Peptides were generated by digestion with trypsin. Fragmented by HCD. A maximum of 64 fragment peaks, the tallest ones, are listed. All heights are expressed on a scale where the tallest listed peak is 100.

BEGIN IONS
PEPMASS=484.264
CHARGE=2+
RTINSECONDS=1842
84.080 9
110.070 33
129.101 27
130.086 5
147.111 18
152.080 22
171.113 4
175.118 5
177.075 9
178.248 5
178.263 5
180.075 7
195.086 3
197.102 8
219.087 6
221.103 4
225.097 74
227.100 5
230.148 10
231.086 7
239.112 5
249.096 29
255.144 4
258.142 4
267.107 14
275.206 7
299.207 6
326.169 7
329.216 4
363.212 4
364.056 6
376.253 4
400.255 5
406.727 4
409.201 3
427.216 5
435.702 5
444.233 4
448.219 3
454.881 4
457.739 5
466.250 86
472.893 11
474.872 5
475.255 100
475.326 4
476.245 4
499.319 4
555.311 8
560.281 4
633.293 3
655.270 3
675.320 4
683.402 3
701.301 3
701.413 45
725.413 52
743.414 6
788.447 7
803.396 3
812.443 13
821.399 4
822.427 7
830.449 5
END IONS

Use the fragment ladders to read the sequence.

Taking the precursor at m/z 484.264 with its charge of 2+, we get a neutral mass of 966.513 Da.

y series | from C-terminus | start H2O + H+ (19.018):
y1 147.111: +128.093 = K
y2 275.206: +128.095 = K
y3 376.253: +101.047 = T
y4 475.326: +99.073 = V
y6 701.413: +226.087 = a gap (could be E + P, in either order)
y7 788.447: +87.034 = S
Delta (MH+ - last y): 179.07 = H with the terminal +42.01

b ladder, read from the N-terminal end, beginning with a proton (1.007):
b1 180.075: +179.068 = H with the terminal +42.01
b2 267.107: +87.032 = S
b(n) 821.399: +554.292 = a gap, not read here
Step from the final b ion to the whole peptide (MH+ - H2O): 128.11 = K

Partial sequence: [+42.0106]-HS<gap 226.087>VTKK.

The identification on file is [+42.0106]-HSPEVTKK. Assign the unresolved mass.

Gap 226.087 -> PE (226.095)
Its calculated mass is 966.513 Da, and the precursor gives 966.513.

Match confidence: probable
Annotated peaks:
mz,ion
84.080,immonium K-NH3
110.070,immonium H
129.101,y1-H2O
130.086,y1-NH3
147.111,y1
152.080,a1
180.075,b1
227.100,PE internal
230.148,TK internal
239.112,a2
249.096,b2-H2O
267.107,b2
275.206,y2
326.169,PEV internal
329.216,VTK internal
376.253,y3
427.216,PEVT internal
475.255,prec-H2O 2+
475.326,y4
555.311,PEVTK internal
683.402,y6-H2O
701.413,y6
788.447,y7
803.396,b7-H2O
821.399,b7